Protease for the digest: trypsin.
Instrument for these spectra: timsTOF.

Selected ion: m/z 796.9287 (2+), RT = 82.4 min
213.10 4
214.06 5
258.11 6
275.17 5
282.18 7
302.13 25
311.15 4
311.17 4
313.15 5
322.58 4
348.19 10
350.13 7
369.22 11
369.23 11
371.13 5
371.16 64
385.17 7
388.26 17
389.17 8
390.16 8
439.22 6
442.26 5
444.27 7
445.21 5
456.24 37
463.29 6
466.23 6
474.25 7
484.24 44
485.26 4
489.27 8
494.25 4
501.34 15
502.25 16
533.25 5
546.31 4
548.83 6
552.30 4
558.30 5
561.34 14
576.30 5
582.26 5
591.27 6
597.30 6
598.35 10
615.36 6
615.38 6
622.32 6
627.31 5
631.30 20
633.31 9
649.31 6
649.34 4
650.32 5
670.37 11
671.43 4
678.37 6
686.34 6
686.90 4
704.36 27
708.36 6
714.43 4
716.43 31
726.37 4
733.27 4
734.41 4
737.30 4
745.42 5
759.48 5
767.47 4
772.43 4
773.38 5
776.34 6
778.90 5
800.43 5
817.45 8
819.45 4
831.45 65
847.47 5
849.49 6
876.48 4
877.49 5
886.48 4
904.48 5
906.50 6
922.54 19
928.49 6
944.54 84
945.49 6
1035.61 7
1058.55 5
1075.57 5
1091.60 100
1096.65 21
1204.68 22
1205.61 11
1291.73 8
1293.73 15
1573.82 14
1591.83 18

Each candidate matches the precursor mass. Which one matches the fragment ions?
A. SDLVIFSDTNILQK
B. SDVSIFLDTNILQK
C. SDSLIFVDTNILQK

It is B, SDVSIFLDTNILQK. Totals of matched b and y ions: 7 for A, 16 for B and 7 for C.

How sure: 99%
Peak labels:
y9+	1091.60
y8+	944.54
y7+	831.45
b4-H2O+	371.16
b5-H2O+	484.24
y6+	716.43
b3+	302.13
y10+	1204.68
b6-H2O+	631.30
y3+	388.26
b5+	502.25
y4+	501.34
b11+	1205.61
internal SIF	348.19
y5-NH3+	598.35
internal IFLD	489.27
b4+	389.17
y11+	1291.73
a5+	474.25
y5+	615.38
b6+	649.31
y2+	275.17
internal TNIL	442.26
y9++	546.31
y12-H2O++	686.90